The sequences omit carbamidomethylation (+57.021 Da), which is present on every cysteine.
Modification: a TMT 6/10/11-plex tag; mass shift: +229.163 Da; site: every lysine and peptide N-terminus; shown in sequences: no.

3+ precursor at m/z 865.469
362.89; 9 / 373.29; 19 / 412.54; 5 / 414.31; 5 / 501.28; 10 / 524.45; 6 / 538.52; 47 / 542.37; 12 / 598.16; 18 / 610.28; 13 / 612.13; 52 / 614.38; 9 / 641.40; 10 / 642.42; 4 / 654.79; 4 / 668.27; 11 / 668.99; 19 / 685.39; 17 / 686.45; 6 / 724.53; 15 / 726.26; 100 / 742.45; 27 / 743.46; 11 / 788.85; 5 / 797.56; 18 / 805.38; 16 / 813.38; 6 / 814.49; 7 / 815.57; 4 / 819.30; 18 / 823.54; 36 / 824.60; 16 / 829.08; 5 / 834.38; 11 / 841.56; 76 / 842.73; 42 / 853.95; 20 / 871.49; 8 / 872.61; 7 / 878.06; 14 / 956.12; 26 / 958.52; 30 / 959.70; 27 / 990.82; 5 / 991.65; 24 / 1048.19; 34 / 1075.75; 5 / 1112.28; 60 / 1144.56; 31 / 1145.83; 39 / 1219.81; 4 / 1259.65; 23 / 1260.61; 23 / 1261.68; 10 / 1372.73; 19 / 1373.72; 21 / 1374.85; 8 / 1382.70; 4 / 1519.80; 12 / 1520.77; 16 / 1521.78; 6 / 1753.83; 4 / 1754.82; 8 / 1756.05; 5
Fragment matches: [(373.29, "y(3)"), (501.28, "y(4)"), (614.38, "y(5)"), (685.39, "y(6)"), (814.49, "y(7)"), (871.49, "y(8)"), (958.52, "y(9)"), (1144.56, "y(10)"), (1259.65, "y(11)"), (1372.73, "y(12)"), (1519.80, "y(13)"), (829.08, "y(14)²⁺"), (1753.83, "y(15)"), (414.31, "b(2)"), (542.37, "b(3)"), (641.40, "b(4)"), (742.45, "b(5)"), (841.56, "b(6)"), (1075.75, "b(8)"), (538.52, "b(8)²⁺"), (612.13, "b(9)²⁺"), (726.26, "b(11)²⁺"), (819.30, "b(12)²⁺"), (524.45, "b(3)-H2O"), (724.53, "b(5)-H2O"), (823.54, "b(6)-H2O"), (668.27, "b(10)²⁺ or y(6)-NH3"), (853.95, "b(13)-NH3²⁺ or b(13)-H2O²⁺"), (642.42, "b(4) 13C"), (686.45, "y(6) 13C"), (743.46, "b(5) 13C"), (815.57, "y(7) 13C"), (824.60, "b(6)-H2O 13C"), (842.73, "b(6) 13C"), (1260.61, "y(11) 13C")]
Likeliest peptide: ALQVTVPHFLDWSGEALQPTR [firm, 99%]
PTMs: only the fixed ones
Elemental formula: C116[13C]4H185N30[15N]O33
From protein: BPI fold-containing family B member 2 (BPIFB2, Q8N4F0)
Position in protein: 48-68
Taxon: Homo sapiens
Precursor neutral mass: 2593.385 Da
Order not fixed by the main ion series: A1-L2, P19-R21

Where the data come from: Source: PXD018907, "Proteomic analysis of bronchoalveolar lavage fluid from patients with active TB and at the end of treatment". The sample was sourced from Homo sapiens. The proteins underwent trypsin digestion. Mass spectrometer Orbitrap Fusion Lumos, fragmentation CID. Fragment masses are of low resolution, good to about 0.5 m/z.